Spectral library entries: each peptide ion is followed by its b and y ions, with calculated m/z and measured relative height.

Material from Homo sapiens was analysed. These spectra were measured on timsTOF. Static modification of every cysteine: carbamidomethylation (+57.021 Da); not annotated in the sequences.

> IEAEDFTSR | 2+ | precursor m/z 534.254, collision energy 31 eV
825.3737: 1.000 = y7
510.2671: 0.660 = y4
363.1987: 0.582 = y3
625.2940: 0.518 = y5
754.3366: 0.404 = y6
243.1339: 0.206 = b2
954.4163: 0.156 = y8

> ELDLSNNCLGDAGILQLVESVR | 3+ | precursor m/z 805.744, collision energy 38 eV
672.3199: 1.000 = b6
786.3628: 0.800 = b7
830.4730: 0.682 = y7
702.4145: 0.591 = y6
943.5571: 0.591 = y8
589.3304: 0.527 = y5
1302.5631: 0.500 = b12
490.2620: 0.300 = y4
1029.5360: 0.100 = y19++

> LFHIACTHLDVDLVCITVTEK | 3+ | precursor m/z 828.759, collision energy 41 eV
654.3319: 1.000 = b11++
742.3705: 0.889 = b6
850.4339: 0.867 = y7
954.4789: 0.667 = b16++
377.2031: 0.659 = y3
711.8453: 0.659 = b12++
398.2187: 0.585 = b3
817.9216: 0.355 = b14++
949.5023: 0.348 = y8
987.4872: 0.333 = y17++
1044.0292: 0.244 = y18++
980.4771: 0.067 = b8

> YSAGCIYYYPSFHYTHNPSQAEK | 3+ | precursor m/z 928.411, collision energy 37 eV
1267.0657: 1.000 = y21++
1066.4790: 0.958 = y17++
821.8840: 0.875 = y14++
903.4157: 0.850 = y15++
729.8417: 0.725 = y12++
539.1918: 0.658 = b5
1310.5817: 0.567 = y22++
652.2759: 0.558 = b6
1141.4659: 0.550 = b9
656.3074: 0.542 = y11++
379.1612: 0.533 = b4
815.3392: 0.517 = b7
659.3359: 0.492 = y6
1062.9491: 0.442 = b17++
773.3577: 0.433 = y13++
978.4026: 0.417 = b8
1123.0211: 0.400 = y18++
984.9474: 0.375 = y16++
1231.5471: 0.367 = y20++
587.7780: 0.283 = y10++